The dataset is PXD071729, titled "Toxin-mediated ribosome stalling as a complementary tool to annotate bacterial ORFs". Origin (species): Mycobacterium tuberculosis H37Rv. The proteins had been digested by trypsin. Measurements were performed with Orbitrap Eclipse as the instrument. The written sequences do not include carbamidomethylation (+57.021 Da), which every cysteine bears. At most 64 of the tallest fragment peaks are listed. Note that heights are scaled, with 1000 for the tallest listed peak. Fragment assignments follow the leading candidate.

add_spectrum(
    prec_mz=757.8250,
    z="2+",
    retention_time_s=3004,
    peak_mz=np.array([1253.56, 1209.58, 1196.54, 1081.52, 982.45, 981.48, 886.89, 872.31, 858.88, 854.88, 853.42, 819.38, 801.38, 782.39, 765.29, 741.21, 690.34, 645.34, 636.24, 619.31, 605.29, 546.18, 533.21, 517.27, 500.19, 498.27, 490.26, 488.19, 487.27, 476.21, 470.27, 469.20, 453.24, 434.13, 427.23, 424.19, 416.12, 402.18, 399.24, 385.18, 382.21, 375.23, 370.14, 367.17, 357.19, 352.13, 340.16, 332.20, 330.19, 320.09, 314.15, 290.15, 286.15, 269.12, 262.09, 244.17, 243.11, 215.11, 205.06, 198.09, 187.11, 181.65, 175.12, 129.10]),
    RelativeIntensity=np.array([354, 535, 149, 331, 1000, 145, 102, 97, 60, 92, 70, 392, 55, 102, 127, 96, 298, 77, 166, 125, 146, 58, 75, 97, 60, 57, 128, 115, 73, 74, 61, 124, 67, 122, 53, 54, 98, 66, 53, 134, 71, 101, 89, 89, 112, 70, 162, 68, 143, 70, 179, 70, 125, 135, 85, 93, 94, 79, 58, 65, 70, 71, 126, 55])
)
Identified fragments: 175.12 y1, 198.09 b3-CH4SO, 205.06 int. GM[+15.9949], 262.09 b3, 320.09 int. M[+15.9949]GD, 370.14 b5-CH4SO, 375.23 y3, 416.12 b5-H2O, 434.13 b5, 469.20 b6-CH4SO, 490.26 y4, 533.21 b6, 619.31 y5, 690.34 y6, 801.38 y7-H2O, 819.38 y7, 982.45 y8, 1081.52 y9, 1196.54 y10, 1253.56 y11
Proposed peptide: GGM[+15.9949]GDVYEAEDTVR (confidence 99%)
PTMs: oxidation on M3
Elemental formula: C61H95N17O26S
Mass error: -0.0 ppm
Intensity explained: 46%
Bonds covered: 10 of 13
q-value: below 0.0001
Organism: Mycobacterium tuberculosis
Residues the ladder does not order: G1-M3, T12-V13